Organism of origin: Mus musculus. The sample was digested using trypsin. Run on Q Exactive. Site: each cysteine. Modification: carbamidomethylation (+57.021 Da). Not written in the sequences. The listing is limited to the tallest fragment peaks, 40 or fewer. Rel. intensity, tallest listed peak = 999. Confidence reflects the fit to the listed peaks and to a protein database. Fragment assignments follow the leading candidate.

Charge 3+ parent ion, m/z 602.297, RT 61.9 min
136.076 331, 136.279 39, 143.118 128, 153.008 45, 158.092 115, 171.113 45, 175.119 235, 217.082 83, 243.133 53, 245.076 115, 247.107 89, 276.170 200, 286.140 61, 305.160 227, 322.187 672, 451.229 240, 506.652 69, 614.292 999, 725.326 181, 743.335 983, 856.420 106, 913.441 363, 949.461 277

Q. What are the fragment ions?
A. 136.08 = immonium Y, 143.12 = int(GL-CO), 158.09 = y1-NH3+, 171.11 = int(GL), 175.12 = y1+, 217.08 = int(DE-CO), 243.13 = int(LE), 245.08 = int(DE), 276.17 = b2+, 286.14 = int(GLD), 305.16 = y2-NH3+, 322.19 = y2+, 451.23 = y3+, 614.29 = y4+, 725.33 = y5-H2O+, 743.34 = y5+, 856.42 = y6+, 913.44 = y7+, 949.46 = b9+

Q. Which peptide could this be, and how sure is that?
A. FKTTGLDEGLEYEFR (firm, 99%)

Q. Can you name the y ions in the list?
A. y1, y2, y3, y4, y5, y6 and y7.